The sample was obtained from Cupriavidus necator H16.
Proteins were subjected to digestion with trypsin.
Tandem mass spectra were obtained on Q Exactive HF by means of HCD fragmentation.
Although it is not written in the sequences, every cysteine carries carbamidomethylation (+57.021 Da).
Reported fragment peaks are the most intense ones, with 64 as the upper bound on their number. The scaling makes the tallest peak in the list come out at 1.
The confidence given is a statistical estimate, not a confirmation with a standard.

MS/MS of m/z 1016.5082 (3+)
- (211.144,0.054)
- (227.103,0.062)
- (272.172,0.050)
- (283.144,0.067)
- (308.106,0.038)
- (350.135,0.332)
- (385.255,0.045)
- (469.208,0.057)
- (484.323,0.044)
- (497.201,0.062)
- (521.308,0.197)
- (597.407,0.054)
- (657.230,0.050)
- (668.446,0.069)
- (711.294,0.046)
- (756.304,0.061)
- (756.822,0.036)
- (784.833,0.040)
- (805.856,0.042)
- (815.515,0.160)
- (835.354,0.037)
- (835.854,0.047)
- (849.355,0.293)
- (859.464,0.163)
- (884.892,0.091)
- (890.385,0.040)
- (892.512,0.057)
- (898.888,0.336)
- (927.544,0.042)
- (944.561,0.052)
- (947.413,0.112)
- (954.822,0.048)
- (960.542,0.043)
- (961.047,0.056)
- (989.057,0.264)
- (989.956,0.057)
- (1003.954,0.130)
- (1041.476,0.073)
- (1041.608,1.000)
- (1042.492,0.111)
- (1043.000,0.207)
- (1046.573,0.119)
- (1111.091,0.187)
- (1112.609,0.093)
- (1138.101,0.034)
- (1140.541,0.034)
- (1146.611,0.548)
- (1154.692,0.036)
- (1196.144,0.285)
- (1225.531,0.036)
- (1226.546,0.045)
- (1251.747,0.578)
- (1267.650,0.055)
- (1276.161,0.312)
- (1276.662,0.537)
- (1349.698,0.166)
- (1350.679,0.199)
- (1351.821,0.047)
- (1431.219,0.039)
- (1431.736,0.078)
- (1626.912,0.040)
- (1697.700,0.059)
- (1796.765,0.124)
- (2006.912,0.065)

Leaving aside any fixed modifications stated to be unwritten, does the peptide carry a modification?
No modification to report.

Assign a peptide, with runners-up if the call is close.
{"GEYFCVAEDGHRFEVPIPEFALVLPR": "firm, 99%"}

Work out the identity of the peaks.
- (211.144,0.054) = internal PI
- (227.103,0.062) = internal PE
- (272.172,0.050) = y2
- (283.144,0.067) = ?
- (308.106,0.038) = internal FC
- (350.135,0.332) = b3
- (385.255,0.045) = y3
- (469.208,0.057) = a4
- (484.323,0.044) = y4
- (497.201,0.062) = b4
- (521.308,0.197) = y9^2+
- (597.407,0.054) = y5
- (657.230,0.050) = b5
- (668.446,0.069) = y6
- (711.294,0.046) = b12^2+
- (756.304,0.061) = b6
- (756.822,0.036) = ?
- (784.833,0.040) = b13^2+
- (805.856,0.042) = ?
- (815.515,0.160) = y7
- (835.354,0.037) = ?
- (835.854,0.047) = ?
- (849.355,0.293) = b14^2+
- (859.464,0.163) = ?
- (884.892,0.091) = ?
- (890.385,0.040) = b15-NH3^2+
- (892.512,0.057) = ?
- (898.888,0.336) = b15^2+
- (927.544,0.042) = ?
- (944.561,0.052) = y8
- (947.413,0.112) = b16^2+
- (954.822,0.048) = ?
- (960.542,0.043) = y16^2+
- (961.047,0.056) = y16^2+ isotope
- (989.057,0.264) = y17^2+
- (989.956,0.057) = ?
- (1003.954,0.130) = b17^2+
- (1041.476,0.073) = ?
- (1041.608,1.000) = y9
- (1042.492,0.111) = ?
- (1043.000,0.207) = ?
- (1046.573,0.119) = y18^2+
- (1111.091,0.187) = y19^2+
- (1112.609,0.093) = ?
- (1138.101,0.034) = y20-NH3^2+
- (1140.541,0.034) = ?
- (1146.611,0.548) = y20^2+
- (1154.692,0.036) = y10
- (1196.144,0.285) = y21^2+
- (1225.531,0.036) = ?
- (1226.546,0.045) = ?
- (1251.747,0.578) = y11
- (1267.650,0.055) = y22-NH3^2+
- (1276.161,0.312) = y22^2+
- (1276.662,0.537) = y22^2+ isotope
- (1349.698,0.166) = y23^2+
- (1350.679,0.199) = ?
- (1351.821,0.047) = ?
- (1431.219,0.039) = y24^2+
- (1431.736,0.078) = ?
- (1626.912,0.040) = y14
- (1697.700,0.059) = b14
- (1796.765,0.124) = b15
- (2006.912,0.065) = b17

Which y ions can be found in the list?
y2, y3, y4, y5, y6, y7, y8, y9, y10, y11, y14, y16, y17, y18, y19, y20, y21, y22, y23 and y24.

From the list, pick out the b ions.
b3, b4, b5, b6, b12, b13, b14, b15, b16 and b17.